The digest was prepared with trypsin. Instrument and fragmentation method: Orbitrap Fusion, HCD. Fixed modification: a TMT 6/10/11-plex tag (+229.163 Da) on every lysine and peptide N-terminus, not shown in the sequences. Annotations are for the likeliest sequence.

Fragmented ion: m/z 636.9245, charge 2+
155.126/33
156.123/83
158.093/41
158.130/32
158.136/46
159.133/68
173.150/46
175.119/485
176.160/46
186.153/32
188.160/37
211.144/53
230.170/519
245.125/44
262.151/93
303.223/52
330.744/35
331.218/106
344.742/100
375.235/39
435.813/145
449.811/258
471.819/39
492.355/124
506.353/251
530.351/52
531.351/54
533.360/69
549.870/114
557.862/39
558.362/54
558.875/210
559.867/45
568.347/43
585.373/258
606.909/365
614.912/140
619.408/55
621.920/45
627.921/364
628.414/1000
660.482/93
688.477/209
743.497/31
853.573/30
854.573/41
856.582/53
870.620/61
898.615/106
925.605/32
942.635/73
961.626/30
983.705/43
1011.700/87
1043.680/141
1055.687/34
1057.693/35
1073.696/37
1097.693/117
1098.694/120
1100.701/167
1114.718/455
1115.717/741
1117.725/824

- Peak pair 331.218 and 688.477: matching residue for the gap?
  Gap 357.259: lysine (K) with a TMT 6/10/11-plex tag, residue mass 357.258.

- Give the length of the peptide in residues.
  Residues: 7.

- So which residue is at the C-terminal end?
  Arginine (R).

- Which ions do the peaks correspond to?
  y1-NH3 (158.093), y1 (175.119), internal PL (211.144), whole tag (230.170), y2-NH3 (245.125), y2 (262.151), a1 (303.223), b1 (331.218), y3 (375.235), b4^2 (449.811), y6^2 (471.819), b5^2 (506.353), b6^2 (549.870), y5-NH3 (568.347), y5 (585.373), parent-H2O^2 (627.921), parent-NH3^2 (628.414), a2 (660.482), b2 (688.477), a4 (870.620), b4 (898.615), y6-NH3 (925.605), y6 (942.635), a5 (983.705), b5 (1011.700)

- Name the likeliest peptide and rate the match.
  TKPLISR
Chance of being right: 98%

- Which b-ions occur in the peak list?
  b1, b2, b4, b5 and b6.